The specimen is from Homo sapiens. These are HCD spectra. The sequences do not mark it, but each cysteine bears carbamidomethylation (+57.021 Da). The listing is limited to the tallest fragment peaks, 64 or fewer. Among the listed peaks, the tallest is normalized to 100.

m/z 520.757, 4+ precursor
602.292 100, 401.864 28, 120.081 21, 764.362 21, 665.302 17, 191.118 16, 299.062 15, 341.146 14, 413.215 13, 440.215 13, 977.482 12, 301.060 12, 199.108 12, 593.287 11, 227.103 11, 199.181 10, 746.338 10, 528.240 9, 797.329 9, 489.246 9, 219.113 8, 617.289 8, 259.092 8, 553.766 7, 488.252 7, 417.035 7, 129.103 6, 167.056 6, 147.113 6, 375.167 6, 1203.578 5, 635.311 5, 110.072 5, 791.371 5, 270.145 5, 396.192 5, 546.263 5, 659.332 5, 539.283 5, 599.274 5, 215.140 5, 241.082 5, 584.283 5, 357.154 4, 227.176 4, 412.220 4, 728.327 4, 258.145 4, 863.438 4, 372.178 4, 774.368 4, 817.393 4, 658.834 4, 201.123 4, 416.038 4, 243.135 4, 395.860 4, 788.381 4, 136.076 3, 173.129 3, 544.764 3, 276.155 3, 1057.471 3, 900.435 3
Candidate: AFSSIEEIPENVVHDHEK
Match confidence: 99%
Lower-ranked matches: none in contention
Calculated mass: 2078.9909 Da | Organism: Homo sapiens | Neutral mass: 2078.999 Da | Order not shown by the fragments: A1-F2, S3-E6
What each peak is: 602.292: y10++, 401.864: y10+++, 120.081: immonium F, 665.302: y5, 191.118: a2, 341.146: internal PEN, 413.215: y3, 440.215: internal PENV, 977.482: y8, 199.108: internal PE-CO, 593.287: y10-H2O++, 227.103: internal PE, 746.338: b7-H2O, 528.240: y4, 489.246: y8++, 219.113: b2, 617.289: b6-H2O, 259.092: internal EE, 553.766: y9++, 488.252: b5-H2O, 129.103: y1-H2O, 147.113: y1, 375.167: b4-H2O, 1203.578: y10, 635.311: b6, 110.072: immonium H, 396.192: y3-NH3, 659.332: y11++ isotope, 539.283: internal PENVV, 215.140: internal IE-CO, 241.082: internal EE-H2O, 258.145: y2-H2O, 863.438: y7, 372.178: internal IEE, 658.834: y11++, 201.123: internal SI, 243.135: internal IE, 173.129: internal SI-CO, 544.764: y9-H2O++, 276.155: y2